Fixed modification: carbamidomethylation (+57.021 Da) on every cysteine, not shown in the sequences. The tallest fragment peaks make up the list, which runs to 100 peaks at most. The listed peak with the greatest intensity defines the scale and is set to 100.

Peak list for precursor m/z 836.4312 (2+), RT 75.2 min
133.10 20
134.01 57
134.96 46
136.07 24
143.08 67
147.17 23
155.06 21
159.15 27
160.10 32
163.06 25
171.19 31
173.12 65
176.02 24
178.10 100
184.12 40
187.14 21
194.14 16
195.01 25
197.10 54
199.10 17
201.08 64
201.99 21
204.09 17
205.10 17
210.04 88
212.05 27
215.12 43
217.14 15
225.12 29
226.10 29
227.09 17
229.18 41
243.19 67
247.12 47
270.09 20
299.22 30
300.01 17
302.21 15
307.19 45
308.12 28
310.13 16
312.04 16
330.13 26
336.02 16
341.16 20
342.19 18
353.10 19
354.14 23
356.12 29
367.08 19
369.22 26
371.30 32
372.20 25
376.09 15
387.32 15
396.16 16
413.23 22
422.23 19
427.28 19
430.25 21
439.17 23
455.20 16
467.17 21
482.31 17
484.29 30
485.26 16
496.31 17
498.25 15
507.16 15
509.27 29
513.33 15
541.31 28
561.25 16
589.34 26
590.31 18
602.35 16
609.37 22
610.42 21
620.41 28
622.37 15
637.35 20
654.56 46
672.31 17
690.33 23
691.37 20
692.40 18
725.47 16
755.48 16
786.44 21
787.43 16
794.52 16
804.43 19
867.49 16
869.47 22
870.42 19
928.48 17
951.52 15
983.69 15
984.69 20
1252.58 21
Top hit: GLQNQIANSGLTVELD, probability 90%
Molecular formula: C70H118N20O27
Calculated monoisotopic mass: 1670.8475 Da
Mass error: +0.2 ppm
Matched intensity: 16%
Bonds covered: 10 of 15
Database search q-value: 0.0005
Precursor neutral mass: 1670.848 Da
Order not shown by the fragments: G1-L2, N8-G10, L11-V13
Explained peaks: 134.01 (y1), 143.08 (a2), 171.19 (b2), 247.12 (y2), 299.22 (b3), 376.09 (y3), 396.16 (b4-NH3), 413.23 (b4), 513.33 (a5), 541.31 (b5), 637.35 (b6-NH3), 654.56 (b6), 725.47 (b7), 983.69 (b10)

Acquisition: Peptides were produced with trypsin as the protease. The peptide ions were fragmented by HCD. MS2 resolution: low (0.5 m/z tolerance).